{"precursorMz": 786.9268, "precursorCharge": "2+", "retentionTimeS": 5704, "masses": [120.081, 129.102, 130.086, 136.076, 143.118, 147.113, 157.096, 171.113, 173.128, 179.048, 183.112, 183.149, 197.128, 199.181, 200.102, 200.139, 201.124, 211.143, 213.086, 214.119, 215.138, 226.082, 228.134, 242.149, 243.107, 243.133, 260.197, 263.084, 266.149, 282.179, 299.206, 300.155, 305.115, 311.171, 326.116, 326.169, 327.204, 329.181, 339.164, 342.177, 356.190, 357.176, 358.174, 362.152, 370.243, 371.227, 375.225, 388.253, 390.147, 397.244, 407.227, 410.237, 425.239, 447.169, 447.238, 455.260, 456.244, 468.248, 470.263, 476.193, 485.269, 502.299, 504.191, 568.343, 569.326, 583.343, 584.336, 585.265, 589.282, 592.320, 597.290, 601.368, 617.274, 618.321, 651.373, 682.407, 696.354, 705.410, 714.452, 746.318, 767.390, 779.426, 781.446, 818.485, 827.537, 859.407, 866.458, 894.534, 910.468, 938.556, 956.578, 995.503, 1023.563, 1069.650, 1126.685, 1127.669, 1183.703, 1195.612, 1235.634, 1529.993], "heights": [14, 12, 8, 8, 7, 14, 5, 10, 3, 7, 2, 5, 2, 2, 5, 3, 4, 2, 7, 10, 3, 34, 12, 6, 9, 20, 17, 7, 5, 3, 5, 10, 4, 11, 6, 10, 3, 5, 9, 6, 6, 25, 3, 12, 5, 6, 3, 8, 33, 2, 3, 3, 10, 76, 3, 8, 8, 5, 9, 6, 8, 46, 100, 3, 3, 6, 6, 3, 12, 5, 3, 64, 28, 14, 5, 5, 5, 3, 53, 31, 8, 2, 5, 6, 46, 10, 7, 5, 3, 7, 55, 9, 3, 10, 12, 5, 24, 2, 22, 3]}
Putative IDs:
- C[Pyro-carbamidomethyl]FVGGLELIVNQLK (fair, 70%)
Neutral mass: 1571.839 Da
Peak annotations:
147.11: y1
260.20: y2
388.25: y3
502.30: y4
601.37: y5
714.45: y6
827.54: y7
956.58: y8
1126.69: y10
1183.70: y11
390.15: b3
447.17: b4
504.19: b5
617.27: b6
746.32: b7
859.41: b8
129.10: y1-H2O
130.09: y1-NH3
370.24: y3-H2O
371.23: y3-NH3
485.27: y4-NH3
584.34: y5-NH3
263.08: a2
362.15: a3
476.19: a5
589.28: a6
143.12: int. GL-CO
157.10: int. VG
171.11: int. GL
214.12: int. VN
215.14: int. LE-CO
228.13: int. GGL
242.15: int. QL
243.11: int. NQ
243.13: int. LE
300.16: int. GLE
327.20: int. IVN
342.18: int. VNQ
357.18: int. GGLE
455.26: int. IVNQ
120.08: immonium F

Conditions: The sample derives from Psylliodes chrysocephalus. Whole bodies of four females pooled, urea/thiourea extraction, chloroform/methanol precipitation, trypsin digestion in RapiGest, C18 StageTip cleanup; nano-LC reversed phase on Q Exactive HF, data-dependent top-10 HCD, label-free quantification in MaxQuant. The sample: material: whole body, adult females (pool of 4). Proteins were subjected to digestion with trypsin. Ions fragmented via HCD.